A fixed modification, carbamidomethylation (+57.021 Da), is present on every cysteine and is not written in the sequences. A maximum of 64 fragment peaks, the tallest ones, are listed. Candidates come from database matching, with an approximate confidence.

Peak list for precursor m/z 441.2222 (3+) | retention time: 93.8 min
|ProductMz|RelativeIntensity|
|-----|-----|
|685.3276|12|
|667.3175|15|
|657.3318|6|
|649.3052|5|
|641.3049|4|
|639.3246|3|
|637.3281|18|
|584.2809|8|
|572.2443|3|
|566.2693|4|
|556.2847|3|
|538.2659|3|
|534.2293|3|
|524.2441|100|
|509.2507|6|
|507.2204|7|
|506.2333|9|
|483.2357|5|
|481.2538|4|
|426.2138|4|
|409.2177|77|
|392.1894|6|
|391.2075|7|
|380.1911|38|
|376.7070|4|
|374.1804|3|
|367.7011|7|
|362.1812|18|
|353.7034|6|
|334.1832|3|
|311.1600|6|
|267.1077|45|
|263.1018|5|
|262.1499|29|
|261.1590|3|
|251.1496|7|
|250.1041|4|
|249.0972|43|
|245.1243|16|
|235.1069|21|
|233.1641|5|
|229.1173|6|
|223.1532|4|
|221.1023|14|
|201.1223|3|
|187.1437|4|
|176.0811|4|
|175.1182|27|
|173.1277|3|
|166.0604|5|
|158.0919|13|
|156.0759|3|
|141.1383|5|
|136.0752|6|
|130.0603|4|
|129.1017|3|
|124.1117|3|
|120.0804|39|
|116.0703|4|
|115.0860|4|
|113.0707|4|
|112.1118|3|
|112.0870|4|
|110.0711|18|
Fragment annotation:
ion	m/z
y1 +R	175.1182
y2 +S	262.1499
y3 +F	409.2177
y4 +D	524.2441
y5 +L	637.3281
b2 +EH	267.1077
b3 +L	380.1911
b5 +FG	584.2809
b6 +T	685.3276
y1-NH3	158.0919
y2-NH3	245.1243
y3-H2O	391.2075
y3-NH3	392.1894
y4-H2O	506.2333
y4-NH3	507.2204
b2-H2O	249.0972
b3-H2O	362.1812
b4-H2O	509.2507
b5-H2O	566.2693
b6-H2O	667.3175
a5	556.2847
a6	657.3318
internal-LD-CO	201.1223
internal-HL-CO	223.1532
internal-LD	229.1173
internal-LF-CO	233.1641
internal-FS	235.1069
internal-HL	251.1496
internal-LF	261.1590
internal-DF	263.1018
immonium H	110.0711
immonium R-NH3	112.0870
immonium F	120.0804
Match: EHLFGTLDFSR (firm, 99%)
Modifications: none
Backbone bonds with an ion: 8 of 10
Taxon: Mytilus edulis

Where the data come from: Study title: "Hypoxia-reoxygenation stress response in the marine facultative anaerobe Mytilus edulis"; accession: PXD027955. Source species: Mytilus edulis. Recorded for this sample: material: digestive gland mitochondria; extract: phosphoprotein enrichment; treatment: normoxic control. Protease: trypsin. Spectra were acquired on Q Exactive.